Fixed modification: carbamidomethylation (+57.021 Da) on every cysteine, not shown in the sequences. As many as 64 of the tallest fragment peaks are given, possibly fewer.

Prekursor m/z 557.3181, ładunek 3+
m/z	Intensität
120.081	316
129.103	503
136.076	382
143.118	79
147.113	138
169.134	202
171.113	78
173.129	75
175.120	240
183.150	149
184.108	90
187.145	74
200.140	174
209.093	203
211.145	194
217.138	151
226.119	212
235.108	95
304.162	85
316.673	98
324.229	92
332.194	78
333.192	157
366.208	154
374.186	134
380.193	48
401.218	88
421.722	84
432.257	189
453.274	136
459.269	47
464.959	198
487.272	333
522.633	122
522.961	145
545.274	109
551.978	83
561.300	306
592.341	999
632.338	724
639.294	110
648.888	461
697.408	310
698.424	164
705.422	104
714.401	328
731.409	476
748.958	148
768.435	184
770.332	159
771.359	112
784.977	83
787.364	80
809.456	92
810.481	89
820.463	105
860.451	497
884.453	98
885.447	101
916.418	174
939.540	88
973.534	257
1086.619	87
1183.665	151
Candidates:
1. NKMLPLLEVAEKER	0.99
Cleavages seen: 12 of 13; Source protein: Olfactomedin-like protein 3 (OLFML3, Q9NRN5); Position in protein: 60-73; Precursor neutral mass: 1668.932 Da; Order not shown by the fragments: N1-K2
Peak assignments: [(592.341, "y10++"), (632.338, "y5"), (860.451, "y7"), (731.409, "y6"), (648.888, "y11++"), (487.272, "b4"), (714.401, "y12++"), (697.408, "b6"), (561.300, "y4"), (973.534, "y8"), (175.120, "y1"), (226.119, "b2-NH3"), (211.145, "int. LP"), (432.257, "y3"), (366.208, "y6++"), (1183.665, "y10"), (183.150, "int. LP-CO"), (453.274, "int. PLLE"), (374.186, "b3"), (316.673, "y5++"), (324.229, "int. LPL"), (939.540, "b8"), (1086.619, "y9"), (304.162, "y2"), (421.722, "y7-H2O++"), (143.118, "int. VA-CO"), (171.113, "int. VA")]

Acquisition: organism=Homo sapiens. For digestion, trypsin was used. Fragmentation by HCD.